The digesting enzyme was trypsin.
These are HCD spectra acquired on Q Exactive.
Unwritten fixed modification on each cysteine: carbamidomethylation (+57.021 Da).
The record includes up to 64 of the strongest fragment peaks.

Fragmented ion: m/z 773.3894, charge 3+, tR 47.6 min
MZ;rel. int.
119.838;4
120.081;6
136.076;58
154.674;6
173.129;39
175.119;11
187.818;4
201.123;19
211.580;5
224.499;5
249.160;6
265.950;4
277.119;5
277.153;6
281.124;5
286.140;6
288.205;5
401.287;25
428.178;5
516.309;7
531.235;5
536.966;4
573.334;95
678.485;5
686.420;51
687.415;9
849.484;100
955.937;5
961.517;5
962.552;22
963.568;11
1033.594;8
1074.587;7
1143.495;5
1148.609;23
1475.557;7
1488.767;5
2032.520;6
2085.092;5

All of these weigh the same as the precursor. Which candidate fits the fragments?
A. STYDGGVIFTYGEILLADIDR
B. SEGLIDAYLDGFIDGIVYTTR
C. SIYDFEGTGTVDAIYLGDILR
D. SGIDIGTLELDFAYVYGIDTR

C = SIYDFEGTGTVDAIYLGDILR.

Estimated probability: 99%
Peak identities:
120.081,imm. F
136.076,imm. Y
173.129,a2
175.119,y1
201.123,b2
249.160,int IY-CO
277.119,int FE
277.153,int IY
286.140,int VDA
288.205,y2
401.287,y3
516.309,y4
573.334,y5
686.420,y6
849.484,y7
962.552,y8
1033.594,y9